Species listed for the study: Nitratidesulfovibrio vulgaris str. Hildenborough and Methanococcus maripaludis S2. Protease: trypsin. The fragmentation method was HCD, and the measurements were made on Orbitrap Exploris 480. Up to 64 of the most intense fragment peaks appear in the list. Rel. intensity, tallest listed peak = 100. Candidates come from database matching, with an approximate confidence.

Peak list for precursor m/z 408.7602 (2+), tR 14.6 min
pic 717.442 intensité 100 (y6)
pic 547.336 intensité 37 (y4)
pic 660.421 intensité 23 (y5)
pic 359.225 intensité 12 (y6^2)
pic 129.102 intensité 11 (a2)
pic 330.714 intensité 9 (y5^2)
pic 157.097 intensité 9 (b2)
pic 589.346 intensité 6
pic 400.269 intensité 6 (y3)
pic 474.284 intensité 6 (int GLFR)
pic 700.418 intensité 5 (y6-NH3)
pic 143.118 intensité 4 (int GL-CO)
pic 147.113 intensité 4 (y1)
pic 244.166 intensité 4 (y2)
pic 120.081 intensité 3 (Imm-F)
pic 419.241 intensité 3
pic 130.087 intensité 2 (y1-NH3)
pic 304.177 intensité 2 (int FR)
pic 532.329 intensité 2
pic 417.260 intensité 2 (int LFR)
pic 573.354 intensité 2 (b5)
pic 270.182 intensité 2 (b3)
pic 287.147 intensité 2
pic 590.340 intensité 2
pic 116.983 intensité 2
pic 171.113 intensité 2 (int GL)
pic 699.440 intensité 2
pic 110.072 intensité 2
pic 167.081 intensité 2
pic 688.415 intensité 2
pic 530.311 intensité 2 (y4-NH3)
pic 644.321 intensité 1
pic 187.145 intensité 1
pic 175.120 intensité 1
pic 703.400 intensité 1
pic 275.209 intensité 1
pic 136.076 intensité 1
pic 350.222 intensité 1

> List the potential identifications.
VGLFRPK (very high)

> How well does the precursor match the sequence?
By calculation the m/z is 408.7582, which means an error of +5.0 ppm.